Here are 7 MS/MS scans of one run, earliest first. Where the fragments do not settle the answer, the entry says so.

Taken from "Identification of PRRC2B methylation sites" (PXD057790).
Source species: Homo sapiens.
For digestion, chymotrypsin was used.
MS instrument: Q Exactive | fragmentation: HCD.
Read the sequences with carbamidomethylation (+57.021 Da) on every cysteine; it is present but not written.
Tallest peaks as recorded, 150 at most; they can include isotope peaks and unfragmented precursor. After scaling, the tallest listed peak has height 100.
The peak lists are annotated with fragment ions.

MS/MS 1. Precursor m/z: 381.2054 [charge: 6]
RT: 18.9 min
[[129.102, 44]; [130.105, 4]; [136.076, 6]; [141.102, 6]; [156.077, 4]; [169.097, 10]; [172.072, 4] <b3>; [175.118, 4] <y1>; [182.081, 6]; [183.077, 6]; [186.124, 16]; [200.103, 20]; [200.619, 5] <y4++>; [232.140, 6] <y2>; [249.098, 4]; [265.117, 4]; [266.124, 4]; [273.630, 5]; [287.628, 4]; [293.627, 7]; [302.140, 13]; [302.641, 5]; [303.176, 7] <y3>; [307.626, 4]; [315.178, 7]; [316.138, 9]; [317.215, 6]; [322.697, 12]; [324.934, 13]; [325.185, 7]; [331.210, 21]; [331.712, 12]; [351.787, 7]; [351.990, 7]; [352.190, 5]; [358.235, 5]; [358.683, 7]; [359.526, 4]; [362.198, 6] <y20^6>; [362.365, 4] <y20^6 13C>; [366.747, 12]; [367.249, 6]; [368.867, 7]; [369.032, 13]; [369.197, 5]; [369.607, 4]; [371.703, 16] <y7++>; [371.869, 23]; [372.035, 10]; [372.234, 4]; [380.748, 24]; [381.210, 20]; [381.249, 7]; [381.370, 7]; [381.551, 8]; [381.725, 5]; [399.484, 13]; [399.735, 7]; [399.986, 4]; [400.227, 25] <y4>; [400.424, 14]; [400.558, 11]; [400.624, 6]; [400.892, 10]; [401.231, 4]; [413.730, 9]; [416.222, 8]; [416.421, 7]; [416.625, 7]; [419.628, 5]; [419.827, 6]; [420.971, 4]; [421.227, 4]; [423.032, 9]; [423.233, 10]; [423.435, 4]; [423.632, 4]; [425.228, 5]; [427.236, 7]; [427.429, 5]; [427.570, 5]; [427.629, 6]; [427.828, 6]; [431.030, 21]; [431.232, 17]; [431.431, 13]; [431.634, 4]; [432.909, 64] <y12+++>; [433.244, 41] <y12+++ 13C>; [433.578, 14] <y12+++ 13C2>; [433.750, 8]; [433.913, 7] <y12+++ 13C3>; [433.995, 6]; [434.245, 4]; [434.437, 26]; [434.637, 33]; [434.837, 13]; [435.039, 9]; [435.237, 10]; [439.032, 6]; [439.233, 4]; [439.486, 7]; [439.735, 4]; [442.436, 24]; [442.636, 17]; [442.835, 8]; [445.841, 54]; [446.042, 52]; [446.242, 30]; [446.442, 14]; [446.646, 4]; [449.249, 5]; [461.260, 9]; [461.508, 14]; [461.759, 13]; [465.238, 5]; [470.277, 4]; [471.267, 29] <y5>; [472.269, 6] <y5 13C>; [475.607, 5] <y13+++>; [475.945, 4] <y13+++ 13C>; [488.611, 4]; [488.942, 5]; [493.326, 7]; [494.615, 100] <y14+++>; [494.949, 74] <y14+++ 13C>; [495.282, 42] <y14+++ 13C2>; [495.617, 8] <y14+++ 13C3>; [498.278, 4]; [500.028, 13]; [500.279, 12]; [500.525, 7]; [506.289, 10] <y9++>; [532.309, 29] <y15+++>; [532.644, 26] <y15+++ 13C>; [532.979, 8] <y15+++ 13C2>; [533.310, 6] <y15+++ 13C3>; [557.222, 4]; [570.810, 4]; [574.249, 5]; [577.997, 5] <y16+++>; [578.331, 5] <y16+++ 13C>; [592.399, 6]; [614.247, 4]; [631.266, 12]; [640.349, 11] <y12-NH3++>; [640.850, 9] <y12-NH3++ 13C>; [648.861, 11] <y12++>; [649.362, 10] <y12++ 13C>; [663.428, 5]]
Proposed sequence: GGGNHQHIGKPSTIRRDAPAGR [0.99]
Share of listed intensity explained: 34%
Cleavages seen: 14 of 21
Protein match: Large ribosomal subunit protein uL2 (RPL8, P62917)
Residues: 212-233
Order taken from the database: N4-Q6, P11-T13, I14-R15, R16-D17

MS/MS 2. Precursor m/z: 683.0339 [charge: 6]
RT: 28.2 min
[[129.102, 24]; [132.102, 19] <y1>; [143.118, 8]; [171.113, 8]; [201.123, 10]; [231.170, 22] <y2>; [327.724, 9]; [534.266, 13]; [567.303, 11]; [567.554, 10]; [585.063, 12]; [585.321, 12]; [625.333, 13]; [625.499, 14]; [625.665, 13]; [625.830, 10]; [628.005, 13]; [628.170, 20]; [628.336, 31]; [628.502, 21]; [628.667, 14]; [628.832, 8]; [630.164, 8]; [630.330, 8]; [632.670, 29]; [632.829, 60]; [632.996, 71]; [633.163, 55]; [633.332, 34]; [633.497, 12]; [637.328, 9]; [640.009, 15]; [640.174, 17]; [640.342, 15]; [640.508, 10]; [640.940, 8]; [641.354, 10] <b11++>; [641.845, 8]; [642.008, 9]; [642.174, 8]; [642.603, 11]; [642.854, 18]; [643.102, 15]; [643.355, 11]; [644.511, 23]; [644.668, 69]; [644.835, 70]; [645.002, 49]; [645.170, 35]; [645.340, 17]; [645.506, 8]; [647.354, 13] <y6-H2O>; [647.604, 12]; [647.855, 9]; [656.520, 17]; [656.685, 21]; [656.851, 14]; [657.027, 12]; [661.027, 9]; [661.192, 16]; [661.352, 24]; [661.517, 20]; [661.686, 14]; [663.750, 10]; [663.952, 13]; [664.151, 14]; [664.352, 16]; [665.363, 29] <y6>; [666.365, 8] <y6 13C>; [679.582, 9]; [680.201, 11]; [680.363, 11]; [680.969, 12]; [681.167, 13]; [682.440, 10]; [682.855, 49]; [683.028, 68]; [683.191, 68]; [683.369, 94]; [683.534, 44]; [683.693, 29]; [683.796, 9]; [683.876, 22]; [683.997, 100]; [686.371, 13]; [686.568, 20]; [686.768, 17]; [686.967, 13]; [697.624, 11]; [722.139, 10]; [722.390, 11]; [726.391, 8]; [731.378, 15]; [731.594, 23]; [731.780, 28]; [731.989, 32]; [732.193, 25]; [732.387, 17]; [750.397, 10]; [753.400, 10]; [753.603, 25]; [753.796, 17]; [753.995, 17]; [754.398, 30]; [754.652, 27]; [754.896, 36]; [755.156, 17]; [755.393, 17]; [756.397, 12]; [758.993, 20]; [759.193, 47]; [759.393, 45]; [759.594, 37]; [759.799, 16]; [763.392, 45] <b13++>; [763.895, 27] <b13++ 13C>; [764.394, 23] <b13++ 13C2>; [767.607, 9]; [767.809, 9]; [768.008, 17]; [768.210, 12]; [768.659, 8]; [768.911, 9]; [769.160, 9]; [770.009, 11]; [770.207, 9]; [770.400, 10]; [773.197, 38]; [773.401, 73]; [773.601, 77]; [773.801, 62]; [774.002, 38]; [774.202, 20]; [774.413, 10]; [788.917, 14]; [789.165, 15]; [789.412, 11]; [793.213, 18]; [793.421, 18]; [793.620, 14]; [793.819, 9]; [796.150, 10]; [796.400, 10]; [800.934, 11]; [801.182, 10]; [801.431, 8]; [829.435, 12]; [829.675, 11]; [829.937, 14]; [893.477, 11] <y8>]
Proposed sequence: QRKAVVVCPKDEDYKQRTQKKAEVEGKDLPEHAVL at M+1 [0.60]; alternatively something unlisted [0.40]

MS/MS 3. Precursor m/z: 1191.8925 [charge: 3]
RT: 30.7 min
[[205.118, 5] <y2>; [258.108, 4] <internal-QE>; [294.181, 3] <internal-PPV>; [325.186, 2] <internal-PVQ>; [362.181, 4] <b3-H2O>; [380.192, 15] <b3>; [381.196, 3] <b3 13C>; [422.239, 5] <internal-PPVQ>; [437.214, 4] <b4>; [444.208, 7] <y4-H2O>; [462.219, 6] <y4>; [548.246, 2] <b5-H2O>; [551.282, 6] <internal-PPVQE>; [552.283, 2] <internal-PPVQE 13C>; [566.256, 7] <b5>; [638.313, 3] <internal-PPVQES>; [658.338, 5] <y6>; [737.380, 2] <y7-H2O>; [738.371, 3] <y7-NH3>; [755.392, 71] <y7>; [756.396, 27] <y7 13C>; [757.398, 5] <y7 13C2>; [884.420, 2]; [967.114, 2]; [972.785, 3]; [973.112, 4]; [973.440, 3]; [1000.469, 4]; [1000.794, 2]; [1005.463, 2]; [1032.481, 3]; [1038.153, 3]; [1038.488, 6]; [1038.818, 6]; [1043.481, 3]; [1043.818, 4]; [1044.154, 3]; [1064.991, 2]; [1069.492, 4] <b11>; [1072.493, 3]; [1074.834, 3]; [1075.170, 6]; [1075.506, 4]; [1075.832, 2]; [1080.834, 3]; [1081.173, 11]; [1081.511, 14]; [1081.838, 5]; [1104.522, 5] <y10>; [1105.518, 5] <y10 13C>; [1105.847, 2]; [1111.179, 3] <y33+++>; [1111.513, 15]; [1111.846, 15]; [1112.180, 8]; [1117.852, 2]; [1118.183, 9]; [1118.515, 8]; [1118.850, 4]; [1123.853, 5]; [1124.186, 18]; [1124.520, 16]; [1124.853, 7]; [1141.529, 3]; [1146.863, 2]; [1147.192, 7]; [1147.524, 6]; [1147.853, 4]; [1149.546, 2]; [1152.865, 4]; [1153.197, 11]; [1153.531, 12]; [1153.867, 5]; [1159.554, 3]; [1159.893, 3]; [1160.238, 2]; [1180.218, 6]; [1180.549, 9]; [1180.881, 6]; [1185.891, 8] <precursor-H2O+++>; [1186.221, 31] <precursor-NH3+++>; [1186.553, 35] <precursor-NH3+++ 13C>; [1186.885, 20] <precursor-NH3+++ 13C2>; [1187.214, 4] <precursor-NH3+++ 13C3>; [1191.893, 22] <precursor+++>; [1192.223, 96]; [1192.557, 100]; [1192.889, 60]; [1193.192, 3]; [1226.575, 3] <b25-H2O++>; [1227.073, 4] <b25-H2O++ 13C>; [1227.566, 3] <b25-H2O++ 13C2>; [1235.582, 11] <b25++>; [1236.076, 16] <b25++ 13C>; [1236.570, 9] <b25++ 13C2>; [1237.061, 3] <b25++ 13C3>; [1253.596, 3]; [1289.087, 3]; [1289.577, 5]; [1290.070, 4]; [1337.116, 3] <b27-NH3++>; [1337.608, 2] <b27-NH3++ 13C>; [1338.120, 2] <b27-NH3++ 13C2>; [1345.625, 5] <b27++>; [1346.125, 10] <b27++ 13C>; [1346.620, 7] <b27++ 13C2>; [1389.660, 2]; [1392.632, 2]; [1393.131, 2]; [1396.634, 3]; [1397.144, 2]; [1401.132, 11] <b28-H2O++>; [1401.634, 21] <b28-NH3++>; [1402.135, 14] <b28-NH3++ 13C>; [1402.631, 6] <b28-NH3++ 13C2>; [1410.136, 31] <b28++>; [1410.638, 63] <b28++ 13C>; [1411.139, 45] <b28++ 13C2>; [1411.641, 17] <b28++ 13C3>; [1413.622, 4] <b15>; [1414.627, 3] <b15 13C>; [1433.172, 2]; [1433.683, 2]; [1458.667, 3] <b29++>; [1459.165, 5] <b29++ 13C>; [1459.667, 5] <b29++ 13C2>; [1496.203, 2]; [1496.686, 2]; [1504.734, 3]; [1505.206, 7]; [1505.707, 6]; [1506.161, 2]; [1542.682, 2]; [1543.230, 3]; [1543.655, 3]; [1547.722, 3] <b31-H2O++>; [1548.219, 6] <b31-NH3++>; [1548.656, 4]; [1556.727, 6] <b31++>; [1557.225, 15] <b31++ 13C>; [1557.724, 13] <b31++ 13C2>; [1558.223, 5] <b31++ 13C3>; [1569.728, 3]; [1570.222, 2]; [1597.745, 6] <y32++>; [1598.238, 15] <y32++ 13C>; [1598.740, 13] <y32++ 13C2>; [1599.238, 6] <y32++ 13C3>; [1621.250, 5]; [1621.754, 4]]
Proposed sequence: ELHGEGSSSGKATGDETGAKVERADGYEPPVQESV [0.90]
Share of listed intensity explained: 53%
Cleavages seen: 12 of 34
Protein match: Small ribosomal subunit protein eS1 (RPS3A, P61247)
Residues: 230-264
Order taken from the database: E1-L2, G6-K11, A12-D15, E16-D25, G26-Y27, P30-V31, Q32-E33, S34-V35

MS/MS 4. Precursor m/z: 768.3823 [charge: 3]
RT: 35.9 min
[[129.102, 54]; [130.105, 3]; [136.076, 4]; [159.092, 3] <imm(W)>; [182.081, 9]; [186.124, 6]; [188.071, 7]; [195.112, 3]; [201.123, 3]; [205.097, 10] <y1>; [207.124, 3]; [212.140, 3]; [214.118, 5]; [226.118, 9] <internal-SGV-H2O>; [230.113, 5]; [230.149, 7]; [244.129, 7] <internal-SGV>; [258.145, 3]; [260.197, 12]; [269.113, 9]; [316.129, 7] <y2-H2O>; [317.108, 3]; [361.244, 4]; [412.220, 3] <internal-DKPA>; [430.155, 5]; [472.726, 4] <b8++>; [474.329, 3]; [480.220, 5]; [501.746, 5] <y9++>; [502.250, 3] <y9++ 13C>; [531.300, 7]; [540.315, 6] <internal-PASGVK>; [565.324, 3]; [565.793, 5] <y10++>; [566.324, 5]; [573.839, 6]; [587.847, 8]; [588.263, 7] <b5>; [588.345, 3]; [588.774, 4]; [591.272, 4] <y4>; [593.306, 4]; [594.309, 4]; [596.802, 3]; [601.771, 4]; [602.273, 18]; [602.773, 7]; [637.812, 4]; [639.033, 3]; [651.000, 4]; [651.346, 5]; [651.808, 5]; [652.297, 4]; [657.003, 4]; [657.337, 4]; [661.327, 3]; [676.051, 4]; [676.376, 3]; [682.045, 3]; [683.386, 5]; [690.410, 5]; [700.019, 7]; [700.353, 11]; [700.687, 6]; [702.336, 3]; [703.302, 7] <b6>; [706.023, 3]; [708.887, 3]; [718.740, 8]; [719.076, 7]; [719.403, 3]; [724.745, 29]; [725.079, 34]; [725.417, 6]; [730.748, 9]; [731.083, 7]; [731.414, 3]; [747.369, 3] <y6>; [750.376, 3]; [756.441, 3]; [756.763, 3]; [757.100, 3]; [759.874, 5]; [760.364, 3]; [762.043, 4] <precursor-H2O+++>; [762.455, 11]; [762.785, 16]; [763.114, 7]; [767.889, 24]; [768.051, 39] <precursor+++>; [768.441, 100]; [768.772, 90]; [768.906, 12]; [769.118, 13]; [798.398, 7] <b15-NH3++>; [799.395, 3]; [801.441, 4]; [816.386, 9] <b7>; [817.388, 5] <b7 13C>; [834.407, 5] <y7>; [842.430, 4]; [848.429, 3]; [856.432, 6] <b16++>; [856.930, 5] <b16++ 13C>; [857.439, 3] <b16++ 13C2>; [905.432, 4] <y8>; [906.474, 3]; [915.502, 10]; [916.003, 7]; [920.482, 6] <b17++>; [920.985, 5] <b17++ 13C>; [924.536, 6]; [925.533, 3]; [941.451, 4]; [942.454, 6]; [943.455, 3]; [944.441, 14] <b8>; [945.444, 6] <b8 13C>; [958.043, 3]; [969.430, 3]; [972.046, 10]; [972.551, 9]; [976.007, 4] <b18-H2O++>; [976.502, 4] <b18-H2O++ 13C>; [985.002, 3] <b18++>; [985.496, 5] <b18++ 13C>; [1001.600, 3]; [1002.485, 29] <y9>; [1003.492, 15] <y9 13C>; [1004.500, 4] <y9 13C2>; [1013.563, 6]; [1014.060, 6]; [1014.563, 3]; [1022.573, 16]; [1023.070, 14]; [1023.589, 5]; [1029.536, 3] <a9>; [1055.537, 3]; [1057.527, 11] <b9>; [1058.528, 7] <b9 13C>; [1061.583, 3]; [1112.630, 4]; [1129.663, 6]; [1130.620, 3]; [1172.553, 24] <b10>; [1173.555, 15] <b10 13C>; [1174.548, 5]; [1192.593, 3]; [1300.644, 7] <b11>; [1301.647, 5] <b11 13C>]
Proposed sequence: NSTREDLQLDKPASGVKEEW at M+1 [0.99]
Share of listed intensity explained: 28%
Cleavages seen: 14 of 19
Protein match: General transcription factor II-I (GTF2I, P78347)
Residues: 440-459
Order taken from the database: N1-E5, G15-V16

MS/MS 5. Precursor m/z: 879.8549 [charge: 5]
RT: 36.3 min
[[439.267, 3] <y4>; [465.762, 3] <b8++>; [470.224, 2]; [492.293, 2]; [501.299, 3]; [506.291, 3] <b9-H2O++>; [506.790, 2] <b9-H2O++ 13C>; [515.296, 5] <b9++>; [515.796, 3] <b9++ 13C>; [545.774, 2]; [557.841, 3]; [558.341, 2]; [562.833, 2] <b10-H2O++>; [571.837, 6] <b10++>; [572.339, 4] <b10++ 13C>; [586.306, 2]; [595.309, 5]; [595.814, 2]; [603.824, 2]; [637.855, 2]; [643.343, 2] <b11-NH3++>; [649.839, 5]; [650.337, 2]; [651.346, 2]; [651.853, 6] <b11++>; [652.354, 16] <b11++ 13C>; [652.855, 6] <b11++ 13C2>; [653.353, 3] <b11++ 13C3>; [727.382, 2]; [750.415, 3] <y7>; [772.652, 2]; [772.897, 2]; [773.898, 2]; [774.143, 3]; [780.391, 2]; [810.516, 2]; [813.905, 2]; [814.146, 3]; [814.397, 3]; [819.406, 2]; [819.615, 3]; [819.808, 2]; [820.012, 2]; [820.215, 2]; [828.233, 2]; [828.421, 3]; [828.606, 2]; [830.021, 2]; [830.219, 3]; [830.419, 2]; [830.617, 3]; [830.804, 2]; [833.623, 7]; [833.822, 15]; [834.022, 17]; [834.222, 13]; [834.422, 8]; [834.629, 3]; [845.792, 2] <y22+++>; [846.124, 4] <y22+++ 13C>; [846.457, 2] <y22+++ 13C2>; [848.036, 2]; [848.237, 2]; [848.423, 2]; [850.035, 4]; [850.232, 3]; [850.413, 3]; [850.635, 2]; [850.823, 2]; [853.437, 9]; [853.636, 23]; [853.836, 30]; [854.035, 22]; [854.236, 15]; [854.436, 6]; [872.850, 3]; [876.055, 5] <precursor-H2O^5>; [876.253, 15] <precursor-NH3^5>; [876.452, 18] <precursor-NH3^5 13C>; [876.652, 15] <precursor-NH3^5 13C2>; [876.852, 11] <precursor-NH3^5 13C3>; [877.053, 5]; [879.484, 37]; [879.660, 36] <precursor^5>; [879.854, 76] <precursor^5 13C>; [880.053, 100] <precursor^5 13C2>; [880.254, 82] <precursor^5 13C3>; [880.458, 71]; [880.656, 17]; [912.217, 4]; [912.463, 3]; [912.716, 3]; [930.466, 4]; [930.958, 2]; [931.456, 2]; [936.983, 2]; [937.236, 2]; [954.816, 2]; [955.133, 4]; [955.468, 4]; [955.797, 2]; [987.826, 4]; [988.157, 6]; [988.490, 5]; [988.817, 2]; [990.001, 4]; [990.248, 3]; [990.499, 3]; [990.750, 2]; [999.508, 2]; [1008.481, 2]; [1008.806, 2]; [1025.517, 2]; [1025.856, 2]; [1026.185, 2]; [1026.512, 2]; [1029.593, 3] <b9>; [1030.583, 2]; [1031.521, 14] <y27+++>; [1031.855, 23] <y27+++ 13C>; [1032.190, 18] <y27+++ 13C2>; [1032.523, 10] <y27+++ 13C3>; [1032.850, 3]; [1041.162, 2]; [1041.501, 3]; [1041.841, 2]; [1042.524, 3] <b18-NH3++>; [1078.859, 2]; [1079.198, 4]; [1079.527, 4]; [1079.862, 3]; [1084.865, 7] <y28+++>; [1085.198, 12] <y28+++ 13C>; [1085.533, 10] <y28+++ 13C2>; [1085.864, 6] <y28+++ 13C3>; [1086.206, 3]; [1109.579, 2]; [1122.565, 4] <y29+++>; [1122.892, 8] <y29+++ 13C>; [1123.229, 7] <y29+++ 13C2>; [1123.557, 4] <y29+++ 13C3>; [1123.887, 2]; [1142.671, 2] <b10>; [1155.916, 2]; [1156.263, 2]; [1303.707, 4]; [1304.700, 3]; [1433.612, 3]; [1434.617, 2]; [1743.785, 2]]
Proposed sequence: EGFQRKAIVICPTDEDLKDRTIKRTDEEGKDVPDHAVL at M+1 [0.60]; alternatively something unlisted [0.40]

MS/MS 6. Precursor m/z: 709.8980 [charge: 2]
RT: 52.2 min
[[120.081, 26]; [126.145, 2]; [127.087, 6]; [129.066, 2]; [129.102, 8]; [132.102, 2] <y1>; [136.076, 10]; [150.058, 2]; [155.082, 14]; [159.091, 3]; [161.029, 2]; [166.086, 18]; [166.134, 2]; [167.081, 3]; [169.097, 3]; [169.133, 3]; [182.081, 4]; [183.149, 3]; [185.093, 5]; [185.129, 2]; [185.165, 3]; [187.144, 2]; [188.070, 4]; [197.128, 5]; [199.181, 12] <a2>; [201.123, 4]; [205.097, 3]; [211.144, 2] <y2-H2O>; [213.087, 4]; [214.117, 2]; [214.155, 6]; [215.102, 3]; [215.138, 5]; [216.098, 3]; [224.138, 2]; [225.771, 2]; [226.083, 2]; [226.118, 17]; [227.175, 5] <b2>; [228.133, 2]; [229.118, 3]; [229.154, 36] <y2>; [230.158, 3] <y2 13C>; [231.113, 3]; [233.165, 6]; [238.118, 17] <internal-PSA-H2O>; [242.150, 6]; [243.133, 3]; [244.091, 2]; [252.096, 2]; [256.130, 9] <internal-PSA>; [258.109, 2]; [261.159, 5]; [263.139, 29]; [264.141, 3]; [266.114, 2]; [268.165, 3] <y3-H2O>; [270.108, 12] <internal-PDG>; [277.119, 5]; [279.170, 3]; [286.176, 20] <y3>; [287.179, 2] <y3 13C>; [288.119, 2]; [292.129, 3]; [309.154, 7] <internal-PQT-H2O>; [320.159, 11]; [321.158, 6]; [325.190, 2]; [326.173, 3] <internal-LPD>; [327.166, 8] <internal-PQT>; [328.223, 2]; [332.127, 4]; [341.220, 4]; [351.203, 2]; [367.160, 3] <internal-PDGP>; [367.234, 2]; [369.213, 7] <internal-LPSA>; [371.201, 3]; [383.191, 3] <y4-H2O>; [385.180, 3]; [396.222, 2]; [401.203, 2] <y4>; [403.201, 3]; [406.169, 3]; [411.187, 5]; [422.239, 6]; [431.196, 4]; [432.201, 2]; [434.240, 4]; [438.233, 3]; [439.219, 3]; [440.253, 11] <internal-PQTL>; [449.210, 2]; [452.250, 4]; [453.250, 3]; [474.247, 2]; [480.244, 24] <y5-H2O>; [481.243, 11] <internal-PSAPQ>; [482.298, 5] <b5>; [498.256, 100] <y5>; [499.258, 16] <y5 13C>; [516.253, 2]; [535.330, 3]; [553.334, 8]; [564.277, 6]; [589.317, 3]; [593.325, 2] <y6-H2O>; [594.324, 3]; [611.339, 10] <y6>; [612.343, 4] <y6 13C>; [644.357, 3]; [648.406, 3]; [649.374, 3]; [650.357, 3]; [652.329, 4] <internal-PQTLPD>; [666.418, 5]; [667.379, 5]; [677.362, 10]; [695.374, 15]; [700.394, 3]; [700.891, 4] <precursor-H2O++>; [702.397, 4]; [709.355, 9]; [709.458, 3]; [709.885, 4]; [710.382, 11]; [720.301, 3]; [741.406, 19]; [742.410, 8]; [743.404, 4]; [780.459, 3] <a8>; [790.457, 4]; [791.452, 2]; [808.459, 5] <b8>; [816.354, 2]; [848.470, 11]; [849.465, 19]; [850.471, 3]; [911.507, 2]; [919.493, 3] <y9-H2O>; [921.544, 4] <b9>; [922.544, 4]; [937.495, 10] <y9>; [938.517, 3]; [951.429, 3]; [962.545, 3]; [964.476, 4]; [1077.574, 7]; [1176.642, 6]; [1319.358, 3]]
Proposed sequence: LLPSAPQTLPDGPL [0.90]
Share of listed intensity explained: 40%
Cleavages seen: 8 of 13
Protein match: Protein transport protein Sec16A (SEC16A, O15027)
Residues: 1949-1962
Order taken from the database: P3-A5, P6-T8

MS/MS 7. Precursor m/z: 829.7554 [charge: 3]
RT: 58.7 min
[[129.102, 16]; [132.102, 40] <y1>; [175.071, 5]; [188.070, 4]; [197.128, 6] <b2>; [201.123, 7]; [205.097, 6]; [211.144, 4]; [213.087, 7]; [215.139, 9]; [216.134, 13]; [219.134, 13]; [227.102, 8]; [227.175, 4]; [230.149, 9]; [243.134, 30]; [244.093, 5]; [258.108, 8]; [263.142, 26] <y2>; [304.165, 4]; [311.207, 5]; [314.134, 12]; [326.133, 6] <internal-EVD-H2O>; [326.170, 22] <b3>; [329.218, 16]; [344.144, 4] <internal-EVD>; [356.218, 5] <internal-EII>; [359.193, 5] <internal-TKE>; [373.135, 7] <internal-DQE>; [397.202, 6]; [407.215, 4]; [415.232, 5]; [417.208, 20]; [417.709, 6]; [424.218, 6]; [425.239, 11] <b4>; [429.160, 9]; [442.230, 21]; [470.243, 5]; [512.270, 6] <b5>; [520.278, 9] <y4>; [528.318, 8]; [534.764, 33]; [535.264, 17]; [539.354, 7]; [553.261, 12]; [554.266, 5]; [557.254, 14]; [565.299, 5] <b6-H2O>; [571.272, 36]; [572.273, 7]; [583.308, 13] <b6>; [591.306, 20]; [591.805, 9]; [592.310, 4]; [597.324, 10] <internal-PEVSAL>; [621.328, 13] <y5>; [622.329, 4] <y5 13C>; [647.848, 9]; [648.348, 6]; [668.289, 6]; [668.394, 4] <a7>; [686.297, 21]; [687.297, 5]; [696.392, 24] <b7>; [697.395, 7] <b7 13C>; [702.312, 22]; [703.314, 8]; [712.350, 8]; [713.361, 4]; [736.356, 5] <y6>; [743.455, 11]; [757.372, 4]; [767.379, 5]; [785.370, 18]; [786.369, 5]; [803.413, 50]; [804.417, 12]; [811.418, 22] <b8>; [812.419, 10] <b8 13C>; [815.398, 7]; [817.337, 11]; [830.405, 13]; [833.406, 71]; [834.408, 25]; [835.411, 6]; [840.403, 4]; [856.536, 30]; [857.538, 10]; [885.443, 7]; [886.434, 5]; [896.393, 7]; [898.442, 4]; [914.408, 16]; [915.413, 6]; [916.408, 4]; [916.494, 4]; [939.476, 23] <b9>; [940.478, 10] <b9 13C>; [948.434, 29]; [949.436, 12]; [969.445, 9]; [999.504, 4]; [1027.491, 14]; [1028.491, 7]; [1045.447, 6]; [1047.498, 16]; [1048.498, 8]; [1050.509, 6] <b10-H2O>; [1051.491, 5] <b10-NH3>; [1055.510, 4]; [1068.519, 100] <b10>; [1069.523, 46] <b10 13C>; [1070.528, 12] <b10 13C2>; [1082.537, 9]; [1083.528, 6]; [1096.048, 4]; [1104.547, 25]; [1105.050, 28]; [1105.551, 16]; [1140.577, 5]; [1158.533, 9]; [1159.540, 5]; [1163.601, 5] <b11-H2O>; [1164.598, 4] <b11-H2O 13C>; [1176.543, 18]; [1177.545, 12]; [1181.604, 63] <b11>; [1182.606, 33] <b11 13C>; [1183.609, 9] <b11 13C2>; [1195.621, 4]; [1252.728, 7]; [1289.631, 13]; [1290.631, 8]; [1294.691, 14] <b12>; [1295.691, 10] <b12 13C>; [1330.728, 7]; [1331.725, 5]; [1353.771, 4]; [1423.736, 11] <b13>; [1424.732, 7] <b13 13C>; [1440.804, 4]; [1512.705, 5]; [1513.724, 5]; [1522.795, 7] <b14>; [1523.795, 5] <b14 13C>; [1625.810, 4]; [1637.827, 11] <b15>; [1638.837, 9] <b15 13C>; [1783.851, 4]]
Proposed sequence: VPEVSALDQEIIEVDP(ox)DTKEML at M+1 [0.90]
Share of listed intensity explained: 36%
Cleavages seen: 19 of 21
Protein match: Small ribosomal subunit protein eS17 (RPS17, P08708)
Residues: 85-106
Order taken from the database: V1-P2, K19-E20